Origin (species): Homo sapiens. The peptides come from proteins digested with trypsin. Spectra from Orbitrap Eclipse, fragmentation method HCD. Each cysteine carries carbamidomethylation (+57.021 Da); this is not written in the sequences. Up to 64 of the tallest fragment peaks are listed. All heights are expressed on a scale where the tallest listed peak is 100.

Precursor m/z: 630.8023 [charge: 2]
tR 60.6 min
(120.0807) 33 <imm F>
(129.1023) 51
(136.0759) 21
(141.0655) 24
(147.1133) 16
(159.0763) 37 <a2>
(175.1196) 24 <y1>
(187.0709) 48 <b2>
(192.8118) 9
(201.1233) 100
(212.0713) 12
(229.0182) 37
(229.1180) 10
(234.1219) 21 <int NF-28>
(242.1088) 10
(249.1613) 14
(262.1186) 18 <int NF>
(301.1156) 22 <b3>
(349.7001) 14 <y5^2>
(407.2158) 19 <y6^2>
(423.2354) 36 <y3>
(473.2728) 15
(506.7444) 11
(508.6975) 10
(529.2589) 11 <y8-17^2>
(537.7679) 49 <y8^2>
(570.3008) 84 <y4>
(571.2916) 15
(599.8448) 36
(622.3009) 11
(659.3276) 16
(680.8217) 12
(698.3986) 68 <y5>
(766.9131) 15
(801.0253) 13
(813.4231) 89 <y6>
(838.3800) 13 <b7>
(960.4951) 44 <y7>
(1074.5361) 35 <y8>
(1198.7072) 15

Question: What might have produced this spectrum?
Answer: GENFDKFFTR [0.99]

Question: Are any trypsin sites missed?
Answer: 1 altogether: after K6.

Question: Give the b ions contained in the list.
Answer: b2, b3 and b7.